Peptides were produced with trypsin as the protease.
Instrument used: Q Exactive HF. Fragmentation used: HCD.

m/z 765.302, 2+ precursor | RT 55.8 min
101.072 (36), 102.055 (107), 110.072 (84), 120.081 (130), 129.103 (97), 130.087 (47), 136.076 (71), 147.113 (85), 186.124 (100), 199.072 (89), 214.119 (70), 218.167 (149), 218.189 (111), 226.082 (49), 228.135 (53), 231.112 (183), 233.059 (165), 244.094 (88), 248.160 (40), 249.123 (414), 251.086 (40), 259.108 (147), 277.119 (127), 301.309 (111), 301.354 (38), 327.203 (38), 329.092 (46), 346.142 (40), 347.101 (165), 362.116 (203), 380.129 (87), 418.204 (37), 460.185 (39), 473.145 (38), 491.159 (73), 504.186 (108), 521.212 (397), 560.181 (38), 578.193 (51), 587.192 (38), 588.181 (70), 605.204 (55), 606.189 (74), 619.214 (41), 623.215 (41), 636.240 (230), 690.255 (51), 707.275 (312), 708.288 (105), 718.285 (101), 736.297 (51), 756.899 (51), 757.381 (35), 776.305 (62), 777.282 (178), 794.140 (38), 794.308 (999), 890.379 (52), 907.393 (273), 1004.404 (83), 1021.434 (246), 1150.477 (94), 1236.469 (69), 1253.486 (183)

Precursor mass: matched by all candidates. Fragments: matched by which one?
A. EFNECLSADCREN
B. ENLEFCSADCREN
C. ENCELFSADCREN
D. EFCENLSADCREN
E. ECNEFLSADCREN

Answer: D
Matched b and y fragment ions: 10 for A, 7 for B, 8 for C, 13 for D and 10 for E.

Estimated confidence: 99%
Matched peaks:
- 102.055: a1
- 120.081: Imm-F
- 228.135: NL internal
- 233.059: CE internal
- 244.094: y2-H2O
- 249.123: a2
- 251.086: FC internal
- 259.108: b2-H2O
- 277.119: b2
- 329.092: CEN-H2O internal
- 347.101: CEN internal
- 362.116: b3-H2O
- 380.129: b3
- 418.204: y3
- 460.185: CENL internal
- 491.159: b4-H2O
- 504.186: y4-NH3
- 521.212: y4
- 605.204: b5-H2O
- 606.189: b5-NH3
- 619.214: y5-NH3
- 623.215: b5
- 636.240: y5
- 690.255: y6-NH3
- 707.275: y6
- 718.285: b6-H2O
- 736.297: b6
- 776.305: y7-H2O
- 777.282: y7-NH3
- 794.308: y7
- 907.393: y8
- 1004.404: y9-NH3
- 1021.434: y9
- 1150.477: y10
- 1236.469: y11-NH3
- 1253.486: y11